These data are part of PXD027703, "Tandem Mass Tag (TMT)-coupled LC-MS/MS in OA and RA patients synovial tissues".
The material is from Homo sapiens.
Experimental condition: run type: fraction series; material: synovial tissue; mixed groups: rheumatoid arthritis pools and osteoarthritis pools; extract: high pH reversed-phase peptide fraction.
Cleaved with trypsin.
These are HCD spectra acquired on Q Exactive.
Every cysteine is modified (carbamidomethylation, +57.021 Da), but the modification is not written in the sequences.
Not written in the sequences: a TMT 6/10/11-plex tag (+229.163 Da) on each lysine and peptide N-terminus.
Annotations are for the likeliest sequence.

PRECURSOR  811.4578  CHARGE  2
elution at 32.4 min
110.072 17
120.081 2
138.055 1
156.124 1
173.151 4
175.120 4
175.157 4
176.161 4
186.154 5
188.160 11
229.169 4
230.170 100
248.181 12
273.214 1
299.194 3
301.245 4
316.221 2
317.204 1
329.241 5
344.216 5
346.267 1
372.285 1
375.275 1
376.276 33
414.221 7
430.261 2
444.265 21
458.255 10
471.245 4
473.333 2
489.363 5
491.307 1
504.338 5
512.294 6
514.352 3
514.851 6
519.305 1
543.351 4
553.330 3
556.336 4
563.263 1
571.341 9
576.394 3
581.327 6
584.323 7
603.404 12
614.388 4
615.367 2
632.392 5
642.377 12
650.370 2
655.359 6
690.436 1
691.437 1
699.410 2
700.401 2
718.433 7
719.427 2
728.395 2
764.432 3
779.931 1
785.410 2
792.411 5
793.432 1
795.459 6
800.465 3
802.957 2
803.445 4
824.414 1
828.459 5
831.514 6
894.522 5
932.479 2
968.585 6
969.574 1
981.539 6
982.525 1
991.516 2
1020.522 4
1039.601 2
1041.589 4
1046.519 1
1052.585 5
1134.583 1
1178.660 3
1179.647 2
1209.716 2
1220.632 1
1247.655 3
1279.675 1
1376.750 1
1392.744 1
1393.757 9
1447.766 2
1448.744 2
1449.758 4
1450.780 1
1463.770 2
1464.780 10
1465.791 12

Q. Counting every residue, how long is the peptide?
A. Residue count: 10.

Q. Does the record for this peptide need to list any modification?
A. None.

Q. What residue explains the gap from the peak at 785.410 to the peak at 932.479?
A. The two peaks differ by 147.069; this matches phenylalanine (F), residue mass 147.068.

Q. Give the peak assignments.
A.
m/z 376.28: y1
m/z 576.39: y3
m/z 690.44: y4
m/z 894.52: y6
m/z 1041.59: y7
m/z 1178.66: y8
m/z 329.24: b1
m/z 444.27: b2
m/z 581.33: b3
m/z 728.40: b4
m/z 785.41: b5
m/z 932.48: b6
m/z 1046.52: b7
m/z 512.29: y7-H2O^2
m/z 301.25: a1
m/z 553.33: a3
m/z 700.40: a4
m/z 802.96: p-NH3^2
m/z 110.07: imm. H
m/z 120.08: imm. F
m/z 230.17: cleaved tag

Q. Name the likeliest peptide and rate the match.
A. VDHFGFNTVK (high, 99%)